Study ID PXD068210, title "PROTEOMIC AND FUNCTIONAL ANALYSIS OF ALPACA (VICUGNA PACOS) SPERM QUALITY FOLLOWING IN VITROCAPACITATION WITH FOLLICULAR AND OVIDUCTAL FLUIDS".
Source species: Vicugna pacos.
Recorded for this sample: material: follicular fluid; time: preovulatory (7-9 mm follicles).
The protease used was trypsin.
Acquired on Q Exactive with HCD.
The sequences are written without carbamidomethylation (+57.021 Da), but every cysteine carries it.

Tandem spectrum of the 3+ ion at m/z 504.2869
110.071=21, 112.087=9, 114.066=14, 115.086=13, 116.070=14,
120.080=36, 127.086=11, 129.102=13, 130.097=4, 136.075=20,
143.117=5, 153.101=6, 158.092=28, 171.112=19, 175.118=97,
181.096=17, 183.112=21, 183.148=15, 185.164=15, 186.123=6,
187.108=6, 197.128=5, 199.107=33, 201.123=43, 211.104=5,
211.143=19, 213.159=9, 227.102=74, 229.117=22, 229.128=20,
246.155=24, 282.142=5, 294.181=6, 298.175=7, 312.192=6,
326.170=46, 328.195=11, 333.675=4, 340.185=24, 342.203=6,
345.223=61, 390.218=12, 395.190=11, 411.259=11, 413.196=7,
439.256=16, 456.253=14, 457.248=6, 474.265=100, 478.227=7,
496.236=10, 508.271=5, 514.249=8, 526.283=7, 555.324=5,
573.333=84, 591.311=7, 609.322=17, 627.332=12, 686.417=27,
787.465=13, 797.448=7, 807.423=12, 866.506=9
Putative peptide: LPQ(+0.98)VSTPTLVEVAR, very strong
PTMs: deamidation on Q3; Chemical formula: C67H115N17O22; Monoisotopic mass: 1509.8403 Da; Precursor mass error: -0.9 ppm; Intensity explained: 77%; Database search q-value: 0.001; Source protein: Albumin (ALB, A0A6I9IHM8); Protein positions: 438-451; Precursor neutral mass: 1509.839 Da; Stretches of unproven order: L1-P2
Fragment matches:
175.12,y1
246.16,y2
345.22,y3
474.27,y4
573.33,y5
686.42,y6
787.47,y7
211.14,b2
340.19,b3
439.26,b4
526.28,b5
627.33,b6
158.09,y1-NH3
229.13,y2-NH3
328.20,y3-NH3
456.25,y4-H2O
555.32,y5-H2O
866.51,y8-H2O
508.27,b5-H2O
609.32,b6-H2O
807.42,b8-H2O
183.15,a2
312.19,a3
411.26,a4
143.12,internal VA-CO
171.11,internal VA
181.10,internal TP-H2O
185.16,internal LV-CO
187.11,internal VS
199.11,internal TP
201.12,internal Q(+0.98)V-CO
213.16,internal LV
227.10,internal PQ(+0.98)
229.12,internal Q(+0.98)V
326.17,internal PQ(+0.98)V
342.20,internal LVE
514.25,internal PQ(+0.98)VST
112.09,immonium R-NH3